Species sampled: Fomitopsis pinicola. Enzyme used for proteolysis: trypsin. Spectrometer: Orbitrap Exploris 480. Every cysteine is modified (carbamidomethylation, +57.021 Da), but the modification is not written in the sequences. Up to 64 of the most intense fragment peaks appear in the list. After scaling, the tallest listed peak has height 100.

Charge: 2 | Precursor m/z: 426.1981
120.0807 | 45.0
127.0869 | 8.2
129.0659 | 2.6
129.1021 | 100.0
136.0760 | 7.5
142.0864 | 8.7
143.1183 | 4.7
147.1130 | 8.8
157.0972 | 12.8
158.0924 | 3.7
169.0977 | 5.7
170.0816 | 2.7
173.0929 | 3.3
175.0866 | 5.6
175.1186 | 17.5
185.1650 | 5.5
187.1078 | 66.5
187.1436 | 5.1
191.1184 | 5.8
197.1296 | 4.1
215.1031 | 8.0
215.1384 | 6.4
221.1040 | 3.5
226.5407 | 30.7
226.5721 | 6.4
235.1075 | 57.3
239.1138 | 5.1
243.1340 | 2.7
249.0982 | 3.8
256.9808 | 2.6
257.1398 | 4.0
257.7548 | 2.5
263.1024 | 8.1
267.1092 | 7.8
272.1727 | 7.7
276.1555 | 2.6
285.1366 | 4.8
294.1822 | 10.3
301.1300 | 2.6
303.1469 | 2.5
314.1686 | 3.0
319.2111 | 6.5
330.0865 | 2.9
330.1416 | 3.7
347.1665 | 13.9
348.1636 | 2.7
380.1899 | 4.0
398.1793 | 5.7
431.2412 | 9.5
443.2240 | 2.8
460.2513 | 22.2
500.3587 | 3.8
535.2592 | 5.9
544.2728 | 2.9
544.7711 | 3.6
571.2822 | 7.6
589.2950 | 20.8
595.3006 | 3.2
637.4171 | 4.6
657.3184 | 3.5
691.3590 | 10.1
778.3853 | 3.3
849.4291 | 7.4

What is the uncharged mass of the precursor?
850.382 Da. Working: subtract the proton mass 1.00728 from the m/z, then multiply by 2.

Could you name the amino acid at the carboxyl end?
Arginine, symbol R.

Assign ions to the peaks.
* 175.1186 = y1
* 347.1665 = y3
* 460.2513 = y4
* 589.2950 = y5
* 263.1024 = b2
* 158.0924 = y1-NH3
* 330.1416 = y3-NH3
* 443.2240 = y4-NH3
* 571.2822 = y5-H2O
* 235.1075 = a2
* 120.0807 = Imm-F

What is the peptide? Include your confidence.
DFELGDR - 90%

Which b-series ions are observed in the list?
b2.

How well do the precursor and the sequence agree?
-0.5 ppm, based on a calculated m/z of 426.1983.